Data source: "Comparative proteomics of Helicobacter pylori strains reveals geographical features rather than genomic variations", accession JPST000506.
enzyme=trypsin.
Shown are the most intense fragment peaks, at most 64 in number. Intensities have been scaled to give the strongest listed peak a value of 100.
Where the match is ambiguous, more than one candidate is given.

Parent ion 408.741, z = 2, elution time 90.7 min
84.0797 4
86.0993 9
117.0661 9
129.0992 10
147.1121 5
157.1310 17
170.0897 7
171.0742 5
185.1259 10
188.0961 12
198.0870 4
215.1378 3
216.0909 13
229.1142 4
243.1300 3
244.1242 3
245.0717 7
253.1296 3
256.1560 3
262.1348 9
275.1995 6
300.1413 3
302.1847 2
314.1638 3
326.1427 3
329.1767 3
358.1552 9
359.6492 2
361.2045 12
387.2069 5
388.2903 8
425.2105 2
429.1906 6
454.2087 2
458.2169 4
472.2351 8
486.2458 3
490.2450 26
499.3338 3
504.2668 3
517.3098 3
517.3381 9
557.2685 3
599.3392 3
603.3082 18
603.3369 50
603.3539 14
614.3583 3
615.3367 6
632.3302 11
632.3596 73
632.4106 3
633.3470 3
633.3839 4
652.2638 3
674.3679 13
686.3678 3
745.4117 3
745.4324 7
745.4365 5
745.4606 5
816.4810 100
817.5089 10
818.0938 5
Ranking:
* ALDELKK, 60%
* AIDELKK, 30%
Matched peaks (top candidate):
ion	m/z
y1 +K	147.1121
y3 +LK	388.2903
y4 +E	517.3381
y5 +D	632.3596
y6 +L	745.4365
b2 +AL	185.1259
b4 +DE	429.1906
y4-H2O	499.3338
y5-H2O	614.3583
y5-NH3	615.3367
a2	157.1310
precursor	816.4810
Imm-K-NH3	84.0797
Imm-L/I	86.0993